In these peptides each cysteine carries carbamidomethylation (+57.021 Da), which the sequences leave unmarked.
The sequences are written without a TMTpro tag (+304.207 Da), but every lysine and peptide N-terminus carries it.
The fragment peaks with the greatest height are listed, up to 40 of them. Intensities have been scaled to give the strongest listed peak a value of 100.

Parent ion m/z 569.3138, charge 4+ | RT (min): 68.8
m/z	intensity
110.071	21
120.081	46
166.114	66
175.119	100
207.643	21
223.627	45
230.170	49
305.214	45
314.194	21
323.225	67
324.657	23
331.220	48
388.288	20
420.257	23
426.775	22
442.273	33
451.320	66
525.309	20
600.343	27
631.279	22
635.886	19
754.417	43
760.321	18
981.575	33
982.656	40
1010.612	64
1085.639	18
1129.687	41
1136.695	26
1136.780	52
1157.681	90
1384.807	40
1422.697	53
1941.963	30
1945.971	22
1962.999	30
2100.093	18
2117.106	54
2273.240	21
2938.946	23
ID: KDGTFLNLESDDRR
Estimated probability: 0.99
PTMs: only the fixed ones
Share of listed intensity explained: 50%
Bond coverage: 9 of 13
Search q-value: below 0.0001
Protein: Neogenin (Neo1, P97798)
Residues: 99-112
Species: Mus musculus
Observed mass: 2273.226 Da
Residues the ladder does not order: K1-D2, G3-T4, L8-E9, S10-D11
What each peak is:
175.119 → y1
331.220 → y2
166.114 → y2 2+
223.627 → y3 2+
324.657 → y5 2+
1422.697 → y12
426.775 → b2 2+
1010.612 → b4
1157.681 → b5
635.886 → b6 2+
1384.807 → b7
314.194 → y2-NH3
631.279 → y5-NH3
760.321 → y6-NH3
1129.687 → a5
120.081 → imm. F
305.214 → intact tag

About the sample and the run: The sample derives from Mus musculus. Recorded for this sample: material: chondrocytes; extract: total protein (unenriched); fraction: 06. Enzyme: trypsin. Acquired on Orbitrap Fusion Lumos.